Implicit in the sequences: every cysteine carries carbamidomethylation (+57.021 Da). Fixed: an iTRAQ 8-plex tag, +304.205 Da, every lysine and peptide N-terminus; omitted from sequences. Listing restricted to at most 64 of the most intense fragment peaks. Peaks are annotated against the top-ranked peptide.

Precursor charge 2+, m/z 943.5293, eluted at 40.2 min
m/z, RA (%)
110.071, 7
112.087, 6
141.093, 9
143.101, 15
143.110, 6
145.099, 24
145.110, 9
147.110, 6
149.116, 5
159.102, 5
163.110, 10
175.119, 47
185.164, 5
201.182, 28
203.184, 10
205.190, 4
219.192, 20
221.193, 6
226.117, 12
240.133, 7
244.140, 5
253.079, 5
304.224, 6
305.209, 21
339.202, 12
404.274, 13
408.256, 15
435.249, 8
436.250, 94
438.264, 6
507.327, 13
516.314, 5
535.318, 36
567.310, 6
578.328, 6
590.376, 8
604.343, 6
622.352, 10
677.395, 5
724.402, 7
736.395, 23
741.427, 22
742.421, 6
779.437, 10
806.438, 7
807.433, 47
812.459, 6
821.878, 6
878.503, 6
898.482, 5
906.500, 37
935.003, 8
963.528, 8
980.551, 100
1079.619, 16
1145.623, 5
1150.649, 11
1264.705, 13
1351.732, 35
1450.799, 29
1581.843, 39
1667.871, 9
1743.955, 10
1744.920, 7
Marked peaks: y1+ at 175.119, y4+ at 516.314, y6+ at 741.427, y7+ at 812.459, y9+ at 980.551, y10+ at 1079.619, y11+ at 1150.649, y12+ at 1264.705, y13+ at 1351.732, y14+ at 1450.799, b1+ at 436.250, b2+ at 535.318, b3+ at 622.352, b4+ at 736.395, b5+ at 807.433, b6+ at 906.500, b9+ at 1145.623, y6-NH3+ at 724.402, y9-NH3+ at 963.528, b3-H2O+ at 604.343, a1+ at 408.256, a2+ at 507.327, a5+ at 779.437, a6+ at 878.503, p-NH3++ at 935.003, int(PQ) at 226.117, int(PAA) at 240.133, int(PQL) at 339.202, int(PQLVE) at 567.310, int(PAAPQL) at 578.328, imm. R-NH3 at 112.087
Best candidate: MVSNAVPAAPQLVER (99%)
Modified residues: only the fixed ones
Formula: C75[13C]7H140N23[15N]O24S
Backbone bonds with an ion: 10 of 14
From protein: Putative RB13-6 antigen (C7M84_005988, A0A423TG70)
Protein's organism: Penaeus vannamei
Observed mass: 1885.044 Da
Peptide ends: one end was not made by the enzyme
Stretches of unproven order: P7-A8, P10-Q11, L12-E14

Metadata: The material is from Penaeus vannamei. Sample details: material: hepatopancreas; treatment: white spot syndrome virus infection; time: 12 h post infection. Enzyme: trypsin. Instrument used: Q Exactive HF.